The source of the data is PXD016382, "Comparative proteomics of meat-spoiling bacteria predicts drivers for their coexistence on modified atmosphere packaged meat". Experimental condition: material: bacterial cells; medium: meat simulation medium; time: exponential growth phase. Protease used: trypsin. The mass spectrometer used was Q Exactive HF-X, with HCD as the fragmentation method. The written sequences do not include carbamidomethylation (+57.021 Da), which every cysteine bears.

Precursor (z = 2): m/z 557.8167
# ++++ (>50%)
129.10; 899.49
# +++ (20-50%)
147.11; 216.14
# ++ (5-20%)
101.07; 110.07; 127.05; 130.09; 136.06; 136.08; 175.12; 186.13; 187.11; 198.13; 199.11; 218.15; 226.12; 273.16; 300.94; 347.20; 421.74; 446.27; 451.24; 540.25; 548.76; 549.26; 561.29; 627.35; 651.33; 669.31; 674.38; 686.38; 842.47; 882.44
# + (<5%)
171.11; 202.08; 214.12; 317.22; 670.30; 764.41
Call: SKGPAIN[+0.9840]EVAK
Confidence: 0.99
PTMs: deamidation on N7; Molecular formula: C48H83N13O17; Precursor mass error: +14.2 ppm; Share of listed intensity explained: 65%; Bonds covered: 8 of 10; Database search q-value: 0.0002; Order not shown by the fragments: S1-K2, P4-A5
Peak labels: y1-H2O (129.10) | y1-NH3 (130.09) | y1 (147.11) | int. VA (171.11) | int. KG (186.13) | b2-H2O (198.13) | b2-NH3 (199.11) | b2 (216.14) | y2 (218.15) | int. GPA (226.12) | b3 (273.16) | y3 (317.22) | y8²⁺ (421.74) | y4 (446.27) | y5 (561.29) | y6 (674.38) | y8 (842.47) | y9 (899.49)